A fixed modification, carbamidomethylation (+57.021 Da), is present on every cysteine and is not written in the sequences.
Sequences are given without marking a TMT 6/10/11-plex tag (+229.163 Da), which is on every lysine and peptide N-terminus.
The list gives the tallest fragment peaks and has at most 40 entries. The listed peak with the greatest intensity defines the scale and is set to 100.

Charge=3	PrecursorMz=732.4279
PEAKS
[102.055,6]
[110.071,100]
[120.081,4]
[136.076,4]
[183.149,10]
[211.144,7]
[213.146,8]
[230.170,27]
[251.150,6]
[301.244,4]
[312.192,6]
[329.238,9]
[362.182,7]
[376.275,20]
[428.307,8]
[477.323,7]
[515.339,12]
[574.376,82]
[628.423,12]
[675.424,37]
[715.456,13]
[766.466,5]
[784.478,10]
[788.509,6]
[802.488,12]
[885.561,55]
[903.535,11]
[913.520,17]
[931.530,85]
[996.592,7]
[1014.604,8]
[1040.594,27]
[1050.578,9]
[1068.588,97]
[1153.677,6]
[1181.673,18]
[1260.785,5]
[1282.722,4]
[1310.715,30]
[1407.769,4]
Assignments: y1 +K = 376.275 | y2 +T = 477.323 | y3 +P = 574.376 | y4 +T = 675.424 | y5 +I = 788.509 | y6 +P = 885.561 | y7 +E = 1014.604 | b1 +V = 329.238 | b2 +V = 428.307 | b3 +S = 515.339 | b4 +I = 628.423 | b5 +S = 715.456 | b6 +S = 802.488 | b7 +E = 931.530 | b8 +H = 1068.588 | b9 +L = 1181.673 | b10 +E = 1310.715 | b11 +P = 1407.769 | y7-H2O = 996.592 | b6-H2O = 784.478 | b7-H2O = 913.520 | b8-H2O = 1050.578 | a1 = 301.244 | a7 = 903.535 | a8 = 1040.594 | a9 = 1153.677 | a10 = 1282.722 | internal-PI-CO = 183.149 | internal-PI = 211.144 | internal-HL = 251.150 | internal-PIT = 312.192 | imm. E = 102.055 | imm. H = 110.071 | intact tag = 230.170
Match: VVSISSEHLEPITPTK [confident]
Modifications: only the fixed ones | Error: +0.2 ppm | Share of listed intensity explained: 96% | Backbone bonds with an ion: 15 of 15 | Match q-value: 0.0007 | Source protein: Transcription elongation factor SPT5 (SUPT5H, O00267) | Order taken from the database: none

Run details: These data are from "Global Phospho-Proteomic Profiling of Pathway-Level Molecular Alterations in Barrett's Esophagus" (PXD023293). Material from Homo sapiens was analysed. Sample details: material: esophageal biopsy; multiplexed: Barrett's esophagus, paired adjacent normal and non-Barrett's control biopsies. The peptides result from digestion with trypsin. Spectra were acquired on Q Exactive HF-X. Peaks come from MaxQuant's processed lists, in which most multiply charged fragments are given as 1+.